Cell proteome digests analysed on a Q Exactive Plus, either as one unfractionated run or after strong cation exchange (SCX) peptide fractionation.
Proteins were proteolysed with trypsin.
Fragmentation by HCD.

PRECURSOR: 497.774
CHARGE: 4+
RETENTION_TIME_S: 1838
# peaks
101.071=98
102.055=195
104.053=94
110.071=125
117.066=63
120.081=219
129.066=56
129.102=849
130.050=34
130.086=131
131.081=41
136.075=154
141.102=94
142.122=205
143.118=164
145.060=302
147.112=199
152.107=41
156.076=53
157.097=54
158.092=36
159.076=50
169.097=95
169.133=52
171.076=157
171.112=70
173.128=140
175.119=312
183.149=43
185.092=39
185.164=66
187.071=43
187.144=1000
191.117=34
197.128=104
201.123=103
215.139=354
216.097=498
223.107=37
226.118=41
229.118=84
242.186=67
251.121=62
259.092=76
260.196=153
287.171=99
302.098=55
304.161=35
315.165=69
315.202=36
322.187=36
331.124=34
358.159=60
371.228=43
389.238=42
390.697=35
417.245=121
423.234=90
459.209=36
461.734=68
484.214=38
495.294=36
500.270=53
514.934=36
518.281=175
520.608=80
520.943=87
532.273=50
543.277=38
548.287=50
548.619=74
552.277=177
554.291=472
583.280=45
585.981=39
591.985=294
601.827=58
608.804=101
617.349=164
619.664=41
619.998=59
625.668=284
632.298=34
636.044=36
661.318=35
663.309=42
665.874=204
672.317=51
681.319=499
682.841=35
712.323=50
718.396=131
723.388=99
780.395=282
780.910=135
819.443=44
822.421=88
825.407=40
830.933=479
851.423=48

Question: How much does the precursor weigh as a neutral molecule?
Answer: With 1.00728 as the proton mass, (m/z − 1.00728) × 4 = 1987.067 Da.

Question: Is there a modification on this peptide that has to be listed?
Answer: No modifications to list.

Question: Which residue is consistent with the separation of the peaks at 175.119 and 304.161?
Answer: That is a gap of 129.042, so it matches glutamate (E) (residue mass 129.043).

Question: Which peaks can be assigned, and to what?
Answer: immonium E (102.055), y1-NH3 (158.092), y1 (175.119), a2 (187.144), b2-H2O (197.128), b2 (215.139), y2 (304.161), TND internal (331.124), EDI internal (358.159), y3 (417.245), y13+++ (520.608), y13+++ isotope (520.943), y4 (532.273), y14+++ (554.291), y15+++ (591.985), y10++ (601.827), y16+++ (625.668), y5 (661.318), y11++ (665.874), y12++ (723.388), y14-NH3++ (822.421), y14++ (830.933)

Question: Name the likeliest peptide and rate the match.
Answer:
- ITITNDKGRLSKEDIER (confidence 99%)

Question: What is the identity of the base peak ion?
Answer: m/z 187.144 = a2; the first 2 residues (IT), charge 1+, minus CO.

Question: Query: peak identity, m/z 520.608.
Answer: Identity of m/z 520.608: y13+++ - the last 13 residues (NDKGRLSKEDIER), charge 3+.

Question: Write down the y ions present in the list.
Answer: y1, y2, y3, y4, y5, y10, y11, y12, y13, y14, y15 and y16.